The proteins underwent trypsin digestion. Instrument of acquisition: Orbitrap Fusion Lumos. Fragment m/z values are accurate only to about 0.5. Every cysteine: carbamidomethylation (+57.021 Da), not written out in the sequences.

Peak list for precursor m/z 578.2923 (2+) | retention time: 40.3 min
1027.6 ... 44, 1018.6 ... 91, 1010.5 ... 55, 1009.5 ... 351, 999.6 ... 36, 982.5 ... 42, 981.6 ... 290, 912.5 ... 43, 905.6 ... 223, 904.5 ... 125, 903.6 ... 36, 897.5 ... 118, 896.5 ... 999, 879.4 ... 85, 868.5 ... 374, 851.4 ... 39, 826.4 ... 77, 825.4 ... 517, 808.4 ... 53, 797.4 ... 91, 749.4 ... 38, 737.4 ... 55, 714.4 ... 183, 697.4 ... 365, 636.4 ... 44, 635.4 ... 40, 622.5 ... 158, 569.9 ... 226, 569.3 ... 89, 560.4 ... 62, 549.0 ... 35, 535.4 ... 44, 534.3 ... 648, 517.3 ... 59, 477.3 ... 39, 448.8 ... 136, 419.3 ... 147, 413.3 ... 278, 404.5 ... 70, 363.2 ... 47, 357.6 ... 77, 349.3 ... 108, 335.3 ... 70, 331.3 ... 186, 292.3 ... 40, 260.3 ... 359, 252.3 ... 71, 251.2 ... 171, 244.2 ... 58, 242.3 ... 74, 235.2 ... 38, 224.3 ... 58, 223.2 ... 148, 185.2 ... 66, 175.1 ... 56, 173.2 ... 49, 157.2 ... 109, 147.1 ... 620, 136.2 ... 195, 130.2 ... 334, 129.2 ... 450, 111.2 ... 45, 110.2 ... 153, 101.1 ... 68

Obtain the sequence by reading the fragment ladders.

The precursor m/z of 578.2923 at charge 2+ translates to a neutral mass of 1154.570 Da.

y series (read from the C-terminus; start 19.018, water plus a proton):
y1 147.1: +128.1 = K/Q
y2 260.3: +113.2 = L/I
y3 331.3: +71.0 = A
y5 622.5: +291.2 = a gap that may be C(+57.02) + M, or K/Q + Y (this step gives no order)
y6 737.4: +114.9 = D
y8 999.6: +262.2 = a gap that may be D + F, or D + M(+15.99), or M + M, or V + Y (this step gives no order)
Taking the last y ion from MH+ leaves 156.0 = R

The b series goes from the N-terminus, and its starting value is a proton (1.007):
b 419.3: +418.3 = an open gap
b 534.3: +115.0 = D
b 697.4: +163.1 = Y
b 825.4: +128.0 = K/Q
b 896.5: +71.1 = A
b 1009.5: +113.0 = L/I
Remaining mass between the last b ion and MH+ - H2O: 128.1 = K/Q

So far the sequence reads R[262.2]DY(K/Q)AL(K/Q), with masses in place of the unread parts. Each L may be isoleucine.

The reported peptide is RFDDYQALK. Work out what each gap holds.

262.2 Da is FD, whose residues add up to 262.095.
Whole peptide: calculated 1154.572 Da, measured 1154.570.

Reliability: 99%
Ion assignments: {"a1": 129.2, "Imm-Y": 136.2, "y1": 147.1, "y2-H2O": 242.3, "y2": 260.3, "y3": 331.3, "b5^2": 349.3, "b6^2": 413.3, "b3": 419.3, "b7^2": 448.8, "b4-NH3": 517.3, "b4": 534.3, "b4 M+1": 535.4, "p-H2O^2": 569.3, "y5": 622.5, "b5": 697.4, "y6": 737.4, "a6": 797.4, "b6-NH3": 808.4, "b6": 825.4, "b6 M+1": 826.4, "b7-NH3": 879.4, "b7": 896.5, "b7 M+1": 897.5, "a8 or y8-H2O": 981.6, "y8": 999.6, "b8": 1009.5, "b8 M+1": 1010.5}